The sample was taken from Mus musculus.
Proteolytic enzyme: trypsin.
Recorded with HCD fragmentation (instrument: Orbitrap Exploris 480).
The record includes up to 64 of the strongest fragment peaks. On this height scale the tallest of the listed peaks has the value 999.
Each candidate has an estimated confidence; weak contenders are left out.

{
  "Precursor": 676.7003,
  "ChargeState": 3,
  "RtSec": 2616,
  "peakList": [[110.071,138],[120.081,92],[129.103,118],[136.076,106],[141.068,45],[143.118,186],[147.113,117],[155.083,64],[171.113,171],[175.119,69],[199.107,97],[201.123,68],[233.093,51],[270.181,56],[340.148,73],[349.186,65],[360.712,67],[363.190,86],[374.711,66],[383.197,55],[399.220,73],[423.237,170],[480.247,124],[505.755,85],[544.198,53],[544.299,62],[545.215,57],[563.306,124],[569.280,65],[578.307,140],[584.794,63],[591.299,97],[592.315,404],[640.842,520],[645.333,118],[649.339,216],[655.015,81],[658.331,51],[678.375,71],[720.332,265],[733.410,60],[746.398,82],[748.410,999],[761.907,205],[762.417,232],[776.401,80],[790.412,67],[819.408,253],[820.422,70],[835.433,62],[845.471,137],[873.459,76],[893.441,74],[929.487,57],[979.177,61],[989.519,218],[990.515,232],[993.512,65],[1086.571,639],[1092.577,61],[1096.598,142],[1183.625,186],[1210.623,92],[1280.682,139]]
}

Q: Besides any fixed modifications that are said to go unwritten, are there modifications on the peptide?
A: Negative.

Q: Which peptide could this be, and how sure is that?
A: AVVAQHAAPPPGIVEIDSEK
How sure: 0.99

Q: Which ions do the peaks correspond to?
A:
mz,ion
147.11,y1
363.19,y3
591.30,y5
720.33,y6
819.41,y7
989.52,y9
1086.57,y10
1183.63,y11
592.32,y11²⁺
1280.68,y12
640.84,y12²⁺
929.49,y18²⁺
171.11,b2
270.18,b3
748.41,b8
374.71,b8²⁺
845.47,b9
423.24,b9²⁺
1096.60,b12
129.10,y1-H2O
835.43,y16-H2O²⁺
143.12,a2
155.08,int PG
349.19,int PPPG
110.07,immonium H
990.52,y9 iso1